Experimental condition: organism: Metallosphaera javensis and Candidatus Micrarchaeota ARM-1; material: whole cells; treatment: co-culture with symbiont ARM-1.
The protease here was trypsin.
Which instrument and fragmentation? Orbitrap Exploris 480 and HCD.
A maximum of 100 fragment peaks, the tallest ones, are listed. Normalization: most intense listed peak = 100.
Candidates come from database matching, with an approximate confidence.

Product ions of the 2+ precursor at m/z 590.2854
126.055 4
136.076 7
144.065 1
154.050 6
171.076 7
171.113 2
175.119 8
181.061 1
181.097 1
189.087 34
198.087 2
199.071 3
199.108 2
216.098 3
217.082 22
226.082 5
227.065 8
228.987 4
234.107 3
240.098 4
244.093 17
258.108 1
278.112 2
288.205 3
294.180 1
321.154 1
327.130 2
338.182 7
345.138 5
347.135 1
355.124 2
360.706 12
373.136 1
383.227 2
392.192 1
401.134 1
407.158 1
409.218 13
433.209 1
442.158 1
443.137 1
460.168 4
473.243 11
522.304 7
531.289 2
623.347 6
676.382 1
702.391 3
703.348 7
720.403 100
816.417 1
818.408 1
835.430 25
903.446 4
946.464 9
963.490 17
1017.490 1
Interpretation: SEQDPTLAYR
Probability: 0.99
Monoisotopic mass: 1178.5568 Da | Share of listed intensity explained: 83% | Bond coverage: 8 of 9 | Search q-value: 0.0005 | Precursor neutral mass: 1178.556 Da | Order not fixed by the main ion series: S1-E2
Marked peaks:
ion	m/z
y6	720.40
a2	189.09
y7	835.43
b2	217.08
y8	963.49
int(QD)	244.09
y3	409.22
y6++	360.71
y8-H2O++	473.24
y8-NH3	946.46
y1	175.12
Y immonium	136.08
y4	522.30
y2	338.18
y5	623.35
b3	345.14
b4	460.17
int(EQ-H2O)	240.10
int(QD-CO)	216.10
b2-H2O	199.07
y6-H2O	702.39
int(PT-CO)	171.11
b3-H2O	327.13
int(PT)	199.11
int(PTLA)	383.23
int(EQD-H2O)	355.12
int(EQ)	258.11
b4-H2O	442.16
int(EQD)	373.14
y7-NH3	818.41
b4-NH3	443.14
y3-NH3	392.19
y2-NH3	321.15
int(PT-H2O)	181.10